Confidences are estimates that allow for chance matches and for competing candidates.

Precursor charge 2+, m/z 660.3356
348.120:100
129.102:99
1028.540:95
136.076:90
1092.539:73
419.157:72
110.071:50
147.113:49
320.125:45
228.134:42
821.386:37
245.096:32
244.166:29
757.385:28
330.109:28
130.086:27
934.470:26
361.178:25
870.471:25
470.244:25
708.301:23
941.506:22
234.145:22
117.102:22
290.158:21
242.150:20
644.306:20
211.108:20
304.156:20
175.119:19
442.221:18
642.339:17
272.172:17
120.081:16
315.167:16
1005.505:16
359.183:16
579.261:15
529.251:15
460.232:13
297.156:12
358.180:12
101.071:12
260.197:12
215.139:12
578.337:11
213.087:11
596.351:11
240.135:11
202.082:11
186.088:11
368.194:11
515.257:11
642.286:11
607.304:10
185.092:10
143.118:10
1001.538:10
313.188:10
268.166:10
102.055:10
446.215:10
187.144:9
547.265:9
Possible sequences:
* VQSALLEAM(ox)GER - near certain, 99%
Mods: oxidation on M9 | Elemental formula: C54H94N16O20S | Calculated mass: 1318.6551 Da | Explained intensity: 41% | Cleavages seen: 7 of 11 | Order not shown by the fragments: V1-Q2, A8-E11
Peaks accounted for: 175.119 y1 +R, 579.261 y5, 708.301 y6 +E, 821.386 y7 +L, 934.470 y8 +L, 1005.505 y9 +A, 1092.539 y10 +S, 228.134 b2 +VQ, 315.167 b3 +S, 515.257 y5-CH4SO, 644.306 y6-CH4SO, 757.385 y7-CH4SO, 870.471 y8-CH4SO, 941.506 y9-CH4SO, 1028.540 y10-CH4SO, 211.108 b2-NH3, 297.156 b3-H2O, 368.194 b4-H2O, 330.109 int. EAM(ox)-H2O, 348.120 int. EAM(ox), 101.071 immonium Q, 102.055 immonium E

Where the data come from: The sample was prepared from Borreliella burgdorferi. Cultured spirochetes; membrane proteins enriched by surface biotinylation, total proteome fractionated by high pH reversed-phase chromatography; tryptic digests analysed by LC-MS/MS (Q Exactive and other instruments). The sample: run type: fraction series; strain: B31-5A4; extract: total proteome, high pH reversed-phase fractionation; fraction: fraction 10.